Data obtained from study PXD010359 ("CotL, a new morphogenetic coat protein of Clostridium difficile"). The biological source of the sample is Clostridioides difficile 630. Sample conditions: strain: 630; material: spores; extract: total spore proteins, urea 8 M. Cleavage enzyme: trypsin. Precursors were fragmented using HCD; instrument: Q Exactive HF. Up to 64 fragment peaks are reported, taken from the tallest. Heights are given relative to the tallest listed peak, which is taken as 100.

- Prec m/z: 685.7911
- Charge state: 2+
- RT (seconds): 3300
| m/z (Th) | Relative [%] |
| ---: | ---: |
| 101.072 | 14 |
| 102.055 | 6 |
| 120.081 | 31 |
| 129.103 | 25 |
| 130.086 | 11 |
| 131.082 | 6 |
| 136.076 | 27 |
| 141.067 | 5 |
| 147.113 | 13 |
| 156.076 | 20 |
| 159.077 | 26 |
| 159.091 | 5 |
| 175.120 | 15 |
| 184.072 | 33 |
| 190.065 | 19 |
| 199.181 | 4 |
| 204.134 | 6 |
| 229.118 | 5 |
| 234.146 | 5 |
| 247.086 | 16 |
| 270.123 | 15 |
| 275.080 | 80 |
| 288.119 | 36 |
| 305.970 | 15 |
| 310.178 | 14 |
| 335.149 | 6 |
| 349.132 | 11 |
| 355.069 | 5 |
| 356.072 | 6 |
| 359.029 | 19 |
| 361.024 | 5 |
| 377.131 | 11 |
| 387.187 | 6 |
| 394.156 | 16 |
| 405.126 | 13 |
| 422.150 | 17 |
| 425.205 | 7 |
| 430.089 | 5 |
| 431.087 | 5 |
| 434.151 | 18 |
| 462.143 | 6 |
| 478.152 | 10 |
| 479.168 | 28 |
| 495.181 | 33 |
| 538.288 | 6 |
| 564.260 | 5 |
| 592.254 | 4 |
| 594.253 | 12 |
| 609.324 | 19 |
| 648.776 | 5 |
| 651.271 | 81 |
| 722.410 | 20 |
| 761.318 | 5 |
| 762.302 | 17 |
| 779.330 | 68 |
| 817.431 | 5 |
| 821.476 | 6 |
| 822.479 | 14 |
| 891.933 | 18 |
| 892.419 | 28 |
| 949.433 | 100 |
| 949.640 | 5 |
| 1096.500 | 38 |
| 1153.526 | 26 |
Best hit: (cam)-C(cam)GFGLQGVC(cam)C(cam)R (confidence 90%)
Modifications: carbamidomethylation on the N-terminus, carbamidomethylation on C1, carbamidomethylation on C9 and carbamidomethylation on C10; Molecular formula: C54H87N19O17S3; Calculated monoisotopic mass: 1369.5689 Da; Explained intensity: 57%; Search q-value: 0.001; Stretches of unproven order: none
Peak annotations: 101.072 -> Imm-Q; 120.081 -> Imm-F; 175.120 -> y1; 190.065 -> a1; 247.086 -> a2; 275.080 -> b2; 335.149 -> y2; 394.156 -> a3; 422.150 -> b3; 478.152 -> y3-NH3; 479.168 -> b4; 495.181 -> y3; 564.260 -> a5; 592.254 -> b5; 594.253 -> y4; 651.271 -> y5; 762.302 -> y6-NH3; 779.330 -> y6; 892.419 -> y7; 949.433 -> y8; 1096.500 -> y9; 1153.526 -> y10